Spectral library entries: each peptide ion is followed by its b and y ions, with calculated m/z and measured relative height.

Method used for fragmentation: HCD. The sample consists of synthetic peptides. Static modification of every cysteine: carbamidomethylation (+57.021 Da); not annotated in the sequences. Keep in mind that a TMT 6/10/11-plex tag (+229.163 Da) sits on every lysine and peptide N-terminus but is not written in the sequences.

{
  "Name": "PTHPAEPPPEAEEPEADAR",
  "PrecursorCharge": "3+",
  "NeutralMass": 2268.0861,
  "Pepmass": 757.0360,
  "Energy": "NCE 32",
  "peak_list": [[175.119, 3, "y1"], [246.156, 32, "y2"], [283.168, 4, "b3++"], [331.695, 4, "b4++"], [361.183, 2, "y3"], [367.213, 24, "b5++"], [428.271, 6, "b2"], [431.735, 33, "b6++"], [480.261, 54, "b7++"], [528.787, 4, "b8++"], [565.330, 57, "b3"], [607.270, 17, "y11++"], [641.835, 2, "b10++"], [655.797, 80, "y12++"], [658.315, 23, "y6"], [704.323, 100, "y13++"], [733.419, 14, "b5"], [741.875, 4, "b12++"], [787.358, 8, "y7"], [806.396, 3, "b13++"], [862.462, 90, "b6"], [916.401, 8, "y8"], [959.515, 4, "b7"], [987.438, 9, "y9"], [1116.480, 4, "y10"], [1213.533, 27, "y11"], [1310.586, 16, "y12"], [1407.639, 9, "y13"]]
}

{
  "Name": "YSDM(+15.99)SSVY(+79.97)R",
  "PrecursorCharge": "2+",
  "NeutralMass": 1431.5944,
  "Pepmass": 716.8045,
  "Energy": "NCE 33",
  "peak_list": [[175.119, 48, "y1"], [393.234, 37, "b1"], [418.149, 6, "y2"], [480.266, 9, "b2"], [517.217, 3, "y3"], [595.292, 100, "b3"], [604.249, 14, "y4"], [691.281, 16, "y5"], [742.328, 7, "b4"], [829.360, 5, "b5"], [838.316, 26, "y6"], [916.392, 9, "b6"], [953.343, 3, "y7"], [1015.460, 10, "b7"], [1040.375, 11, "y8"], [1258.490, 9, "b8"]]
}

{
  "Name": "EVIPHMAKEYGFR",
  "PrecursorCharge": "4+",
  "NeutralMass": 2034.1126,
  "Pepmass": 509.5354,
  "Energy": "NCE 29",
  "peak_list": [[175.119, 6, "y1"], [359.213, 6, "b1"], [379.209, 2, "y3"], [403.242, 45, "b5++"], [455.609, 6, "b8+++"], [456.575, 8, "y9+++"], [458.281, 37, "b2"], [468.762, 7, "b6++"], [488.925, 50, "y10+++"], [498.623, 8, "b9+++"], [504.281, 5, "b7++"], [514.790, 14, "y6++"], [526.620, 1, "y11+++"], [542.272, 6, "y4"], [550.309, 66, "y7++"], [552.978, 2, "b10+++"], [571.365, 76, "b3"], [571.985, 4, "b11+++"], [615.829, 100, "y8++"], [621.008, 4, "b12+++"], [668.418, 4, "b4"], [671.315, 2, "y5"], [684.358, 29, "y9++"], [732.885, 23, "y10++"], [805.477, 2, "b5"]]
}

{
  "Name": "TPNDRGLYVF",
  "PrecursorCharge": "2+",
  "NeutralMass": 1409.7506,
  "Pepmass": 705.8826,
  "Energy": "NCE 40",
  "peak_list": [[166.086, 21, "y1"], [265.155, 15, "y2"], [331.218, 100, "b1"], [407.224, 24, "b5++"], [435.735, 15, "b6++"], [492.277, 17, "b7++"], [542.314, 13, "b3"], [573.809, 44, "b8++"], [623.343, 17, "b9++"], [657.341, 57, "b4"], [754.425, 65, "y6"], [869.452, 12, "y7"], [870.463, 8, "b6"], [983.495, 7, "y8"], [1080.547, 72, "y9"], [1146.610, 5, "b8"]]
}

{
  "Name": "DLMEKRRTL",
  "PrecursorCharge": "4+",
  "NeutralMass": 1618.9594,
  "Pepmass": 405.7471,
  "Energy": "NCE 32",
  "peak_list": [[132.102, 4, "y1"], [233.150, 2, "y2"], [301.541, 58, "y5+++"], [345.197, 100, "b1"], [388.236, 69, "y7+++"], [389.251, 8, "y3"], [411.246, 6, "b6+++"], [425.930, 83, "y8+++"], [458.281, 62, "b2"], [463.280, 10, "b7+++"], [496.962, 4, "b8+++"], [538.315, 4, "b5++"], [581.850, 2, "y7++"], [589.322, 17, "b3"], [718.364, 19, "b4"]]
}